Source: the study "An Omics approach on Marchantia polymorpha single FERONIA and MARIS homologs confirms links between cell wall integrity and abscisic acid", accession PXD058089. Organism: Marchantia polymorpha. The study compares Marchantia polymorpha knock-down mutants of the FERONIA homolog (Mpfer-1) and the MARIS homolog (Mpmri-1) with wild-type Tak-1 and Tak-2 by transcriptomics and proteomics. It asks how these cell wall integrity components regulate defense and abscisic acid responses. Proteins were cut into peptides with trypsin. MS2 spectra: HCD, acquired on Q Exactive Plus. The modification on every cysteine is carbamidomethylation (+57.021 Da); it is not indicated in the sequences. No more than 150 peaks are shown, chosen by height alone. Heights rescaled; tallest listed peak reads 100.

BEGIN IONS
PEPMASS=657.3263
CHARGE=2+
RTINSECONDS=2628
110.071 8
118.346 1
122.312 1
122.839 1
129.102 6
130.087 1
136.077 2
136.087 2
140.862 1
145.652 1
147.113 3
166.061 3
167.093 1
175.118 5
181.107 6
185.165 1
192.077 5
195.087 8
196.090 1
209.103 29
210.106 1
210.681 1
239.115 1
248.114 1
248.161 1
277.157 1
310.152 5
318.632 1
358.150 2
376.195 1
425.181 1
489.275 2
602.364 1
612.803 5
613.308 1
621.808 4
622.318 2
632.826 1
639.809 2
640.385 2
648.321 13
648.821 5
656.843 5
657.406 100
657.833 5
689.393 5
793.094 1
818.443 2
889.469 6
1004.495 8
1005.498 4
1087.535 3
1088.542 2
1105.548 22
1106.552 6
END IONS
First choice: AHTDAESLLNSR, 0.99
Theoretical neutral mass: 1312.6371 Da
Precursor error: +0.7 ppm
Order not fixed by the main ion series: N10-S11
Labelled peaks:
110.071: Imm-H
175.118: y1
181.107: a2
209.103: b2
210.106: b2 isotope
239.115: int. HT
310.152: b3
376.195: y3
425.181: b4
489.275: y4
602.364: y5
612.803: y11-H2O^2
613.308: y11-H2O^2 isotope
621.808: y11^2
648.321: parent-H2O^2
648.821: parent-H2O^2 isotope
689.393: y6
818.443: y7
889.469: y8
1004.495: y9
1005.498: y9 isotope
1087.535: y10-H2O
1088.542: y10-H2O isotope
1105.548: y10
1106.552: y10 isotope